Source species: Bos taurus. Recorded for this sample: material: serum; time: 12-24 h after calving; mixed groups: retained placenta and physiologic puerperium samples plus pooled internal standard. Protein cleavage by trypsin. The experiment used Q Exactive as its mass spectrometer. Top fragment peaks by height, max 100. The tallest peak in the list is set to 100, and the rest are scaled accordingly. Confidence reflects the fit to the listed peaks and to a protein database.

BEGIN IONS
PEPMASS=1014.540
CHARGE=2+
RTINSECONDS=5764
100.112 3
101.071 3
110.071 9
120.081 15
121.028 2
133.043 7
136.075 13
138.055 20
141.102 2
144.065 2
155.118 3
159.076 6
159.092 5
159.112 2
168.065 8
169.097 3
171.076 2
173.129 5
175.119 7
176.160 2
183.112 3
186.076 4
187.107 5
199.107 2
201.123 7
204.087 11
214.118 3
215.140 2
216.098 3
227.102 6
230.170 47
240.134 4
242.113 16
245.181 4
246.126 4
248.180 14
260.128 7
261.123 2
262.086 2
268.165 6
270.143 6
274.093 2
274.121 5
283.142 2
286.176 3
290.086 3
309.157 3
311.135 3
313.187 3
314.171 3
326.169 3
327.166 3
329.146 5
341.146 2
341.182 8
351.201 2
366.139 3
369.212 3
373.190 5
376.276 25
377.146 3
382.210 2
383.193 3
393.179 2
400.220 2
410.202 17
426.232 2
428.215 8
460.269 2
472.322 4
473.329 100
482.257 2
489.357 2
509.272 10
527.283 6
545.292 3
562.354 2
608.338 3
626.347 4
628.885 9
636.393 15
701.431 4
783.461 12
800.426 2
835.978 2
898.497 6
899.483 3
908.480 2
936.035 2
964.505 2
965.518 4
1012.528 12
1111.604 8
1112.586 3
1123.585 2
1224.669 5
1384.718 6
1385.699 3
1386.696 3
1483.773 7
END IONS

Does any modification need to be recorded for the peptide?
Yes, the peptide bears carbamidomethylation on C8 and a TMT 6/10/11-plex tag on K16.

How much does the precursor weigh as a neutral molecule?
The expression (m/z − 1.00728) × 2 evaluates to 2027.065 Da.

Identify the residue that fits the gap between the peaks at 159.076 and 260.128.
Observed 101.052, residue mass 101.048, matched to threonine (T).

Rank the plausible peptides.
TGTVSVVC[Carbamidomethyl]LVNDFYPK[TMT6plex]
Conf.: secure
Next best: n/a

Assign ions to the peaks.
376.28 y1+ +K[TMT6plex], 473.33 y2+ +P, 636.39 y3+ +Y, 783.46 y4+ +F, 898.50 y5+ +D, 1012.53 y6+ +N, 1111.60 y7+ +V, 1224.67 y8+ +L, 1384.72 y9+ +C[Carbamidomethyl], 1483.77 y10+ +V, 159.08 b2+ +TG, 260.13 b3+ +T, 545.29 b6+ +VSV, 242.11 b3-H2O+, 341.18 b4-H2O+, 428.22 b5-H2O+, 527.28 b6-H2O+, 626.35 b7-H2O+, 899.48 b9-H2O+, 1112.59 b11-H2O+, 159.11 int VS-CO, 169.10 int VS-H2O, 173.13 int TV-CO, 183.11 int TV-H2O, 187.11 int VS, 201.12 int TV, 214.12 int VN, 246.13 int C[Carbamidomethyl]L-CO, 261.12 int YP, 268.17 int VSV-H2O, 274.12 int C[Carbamidomethyl]L, 286.18 int VSV, 329.15 int VND, 373.19 int VC[Carbamidomethyl]L, 377.15 int NDF, 120.08 imm F, 133.04 imm C(cam), 136.08 imm Y, 230.17 intact tag

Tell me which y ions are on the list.
y1, y2, y3, y4, y5, y6, y7, y8, y9 and y10.

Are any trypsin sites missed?
The peptide contains none.

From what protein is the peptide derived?
IGK protein (IGK, Q05B55), residues 152 to 167; it is shared, with other genes numbering 1.